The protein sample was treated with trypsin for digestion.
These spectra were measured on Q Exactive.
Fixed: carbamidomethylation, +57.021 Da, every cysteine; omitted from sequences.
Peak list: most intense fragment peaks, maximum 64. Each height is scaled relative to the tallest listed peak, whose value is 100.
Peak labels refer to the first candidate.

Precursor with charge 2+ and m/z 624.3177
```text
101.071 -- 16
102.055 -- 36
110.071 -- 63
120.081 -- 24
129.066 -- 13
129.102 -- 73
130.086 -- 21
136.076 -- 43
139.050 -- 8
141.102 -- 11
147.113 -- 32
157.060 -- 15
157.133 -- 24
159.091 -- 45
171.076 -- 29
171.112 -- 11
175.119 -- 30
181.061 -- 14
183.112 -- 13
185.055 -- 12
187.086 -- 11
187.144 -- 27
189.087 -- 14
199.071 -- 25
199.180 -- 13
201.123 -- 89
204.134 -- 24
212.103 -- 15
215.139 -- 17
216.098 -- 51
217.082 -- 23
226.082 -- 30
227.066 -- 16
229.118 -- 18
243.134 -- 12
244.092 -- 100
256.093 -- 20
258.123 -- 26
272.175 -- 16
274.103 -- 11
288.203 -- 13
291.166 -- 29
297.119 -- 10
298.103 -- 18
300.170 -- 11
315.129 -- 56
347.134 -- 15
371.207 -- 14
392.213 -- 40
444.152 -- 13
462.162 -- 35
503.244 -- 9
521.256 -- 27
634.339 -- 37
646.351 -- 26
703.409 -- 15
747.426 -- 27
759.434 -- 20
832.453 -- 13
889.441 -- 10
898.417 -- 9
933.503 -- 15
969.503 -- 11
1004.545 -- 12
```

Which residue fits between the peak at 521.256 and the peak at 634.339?
gap=113.083; residue=leucine or isoleucine (L/I); residue mass=113.084

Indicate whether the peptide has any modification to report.
No, nothing to report.

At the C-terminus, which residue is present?
Lysine (K)

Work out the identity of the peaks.
147.113	y1
204.134	y2
291.166	y3
392.213	y4
521.256	y5
634.339	y6
747.426	y7
933.503	y8
1004.545	y9
244.092	b2
315.129	b3
129.102	y1-H2O
130.086	y1-NH3
503.244	y5-H2O
226.082	b2-H2O
227.066	b2-NH3
297.119	b3-H2O
298.103	b3-NH3
216.098	a2
371.207	AWI internal
102.055	imm. E
159.091	imm. W

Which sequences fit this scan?
1) NEAWILETSGK	99%

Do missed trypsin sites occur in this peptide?
None.

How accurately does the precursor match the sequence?
The expected m/z is 624.3170, making the error +1.2 ppm.

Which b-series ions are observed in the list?
b2 and b3.